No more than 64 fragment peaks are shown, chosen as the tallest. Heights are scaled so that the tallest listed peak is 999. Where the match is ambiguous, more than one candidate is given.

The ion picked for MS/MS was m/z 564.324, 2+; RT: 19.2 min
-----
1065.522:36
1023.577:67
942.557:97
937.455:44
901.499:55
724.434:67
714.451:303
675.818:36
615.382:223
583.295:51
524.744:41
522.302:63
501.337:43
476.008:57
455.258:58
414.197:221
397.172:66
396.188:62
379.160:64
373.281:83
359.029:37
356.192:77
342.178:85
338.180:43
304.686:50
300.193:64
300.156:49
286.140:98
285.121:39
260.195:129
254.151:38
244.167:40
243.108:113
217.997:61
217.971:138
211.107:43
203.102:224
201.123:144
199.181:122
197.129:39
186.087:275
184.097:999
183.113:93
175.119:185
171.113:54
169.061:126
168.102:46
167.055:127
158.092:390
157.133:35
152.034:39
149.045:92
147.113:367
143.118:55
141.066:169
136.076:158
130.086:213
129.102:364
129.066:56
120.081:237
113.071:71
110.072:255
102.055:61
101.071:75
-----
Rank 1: NAK[+100.0160]VNQLLK
Confidence: 99%
Close rivals: none
Formula: C49H86N14O16; Calculated mass: 1126.6346 Da; Share of listed intensity explained: 41%; Cleavages seen: 7 of 8; Protein match: Platelet-activating factor acetylhydrolase IB subunit alpha2 (Pafah1b2, Q61206); Position in protein: 153-161; Neutral mass: 1126.633 Da; Residues the ladder does not order: N1-A2
Identified fragments:
147.113 y1
260.195 y2
373.281 y3
501.337 y4
615.382 y5
714.451 y6
942.557 y7
186.087 b2
414.197 b3
129.102 y1-H2O
130.086 y1-NH3
169.061 b2-NH3
396.188 b3-H2O
397.172 b3-NH3
158.092 a2
342.178 int. VNQ
356.192 int. NQL
455.258 int. VNQL
101.071 immonium Q

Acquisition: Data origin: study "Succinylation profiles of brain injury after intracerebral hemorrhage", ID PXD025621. This sample is of Mus musculus origin. Sample conditions: strain: C57BL/6; material: brain tissue; treatment: sham (saline injection); time: 3 days after surgery; extract: succinyllysine-enriched peptides. Cleaved with trypsin. Instrument = Q Exactive HF; fragmentation = HCD.